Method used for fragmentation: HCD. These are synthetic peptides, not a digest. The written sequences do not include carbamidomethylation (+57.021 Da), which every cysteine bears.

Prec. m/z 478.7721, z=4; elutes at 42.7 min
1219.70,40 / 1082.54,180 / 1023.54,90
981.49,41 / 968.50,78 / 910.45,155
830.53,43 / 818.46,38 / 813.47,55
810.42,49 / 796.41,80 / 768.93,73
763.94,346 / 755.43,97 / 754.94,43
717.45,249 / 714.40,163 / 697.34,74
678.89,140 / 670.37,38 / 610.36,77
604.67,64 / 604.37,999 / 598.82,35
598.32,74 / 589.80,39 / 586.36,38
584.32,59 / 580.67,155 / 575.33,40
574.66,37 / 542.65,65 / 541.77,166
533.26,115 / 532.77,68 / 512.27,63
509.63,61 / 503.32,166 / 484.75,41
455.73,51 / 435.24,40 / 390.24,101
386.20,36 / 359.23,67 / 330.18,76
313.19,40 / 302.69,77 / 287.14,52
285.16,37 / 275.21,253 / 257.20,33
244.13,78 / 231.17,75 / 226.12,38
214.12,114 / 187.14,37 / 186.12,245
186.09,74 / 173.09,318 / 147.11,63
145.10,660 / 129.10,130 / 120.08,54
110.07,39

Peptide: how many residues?
It contains 18 residues.

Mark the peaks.
604.37  y5
145.10  a2
763.94  y14^2+
173.09  b2
275.21  y2
717.45  y6
186.12  internal NV-CO
1082.54  b11
503.32  y4
541.77  b11^2+
714.40  y13^2+
580.67  y16^3+
678.89  y12^2+
129.10  y1-H2O
533.26  b11-NH3^2+
214.12  internal NV
390.24  y3
755.43  y14-NH3^2+
968.50  b10
244.13  internal DK
610.36  y11^2+
302.69  y5^2+
186.09  internal AN
532.77  b11-H2O^2+
359.23  y6^2+
542.65  y15^3+
147.11  y1
509.63  y14^3+
813.47  y15^2+
120.08  imm(F)
287.14  b3
810.42  b16-H2O^2+
754.94  y14-H2O^2+
830.53  y7
484.75  b10^2+
313.19  internal NVV
1219.70  y11
110.07  imm(H)
589.80  b12-NH3^2+
670.37  y12-NH3^2+
586.36  y5-H2O
285.16  internal ANV
386.20  b4
257.20  y2-H2O

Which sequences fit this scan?
TANVVAHGFANLLTLDKK (high)

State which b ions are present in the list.
b2, b3, b4, b10 and b11.

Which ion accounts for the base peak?
Assignment for m/z 604.37: y5, i.e. the last 5 residues (TLDKK), charge 1+.

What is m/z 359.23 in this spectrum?
The peak at m/z 359.23 comes from y6^2+, that is, the last 6 residues (LTLDKK), charge 2+.

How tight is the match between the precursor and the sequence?
Using the theoretical m/z of 478.7717, one obtains an error of +0.8 ppm.